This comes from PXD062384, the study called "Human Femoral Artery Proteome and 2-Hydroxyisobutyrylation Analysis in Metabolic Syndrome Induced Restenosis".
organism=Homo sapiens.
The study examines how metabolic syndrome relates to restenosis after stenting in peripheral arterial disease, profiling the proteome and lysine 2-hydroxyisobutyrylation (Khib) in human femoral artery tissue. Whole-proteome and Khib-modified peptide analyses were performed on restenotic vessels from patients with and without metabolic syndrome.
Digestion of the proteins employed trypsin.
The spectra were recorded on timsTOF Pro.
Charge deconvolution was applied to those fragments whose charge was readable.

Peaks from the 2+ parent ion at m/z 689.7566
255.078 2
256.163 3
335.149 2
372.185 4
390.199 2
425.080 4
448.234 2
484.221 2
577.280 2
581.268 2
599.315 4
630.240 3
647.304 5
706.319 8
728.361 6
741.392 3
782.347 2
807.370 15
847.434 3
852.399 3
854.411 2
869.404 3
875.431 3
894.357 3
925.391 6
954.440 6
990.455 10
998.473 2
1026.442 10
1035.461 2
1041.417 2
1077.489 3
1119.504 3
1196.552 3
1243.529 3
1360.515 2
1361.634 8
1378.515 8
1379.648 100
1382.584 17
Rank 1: C(+119.00)SDFTEEIC(+57.02)R, probability 40%
Fragment annotation: y2 (335.149) | b3 (425.080) | y3 (448.234) | y4 (577.280) | y5 (706.319) | y6 (807.370) | y7 (954.440) | prec (1378.515)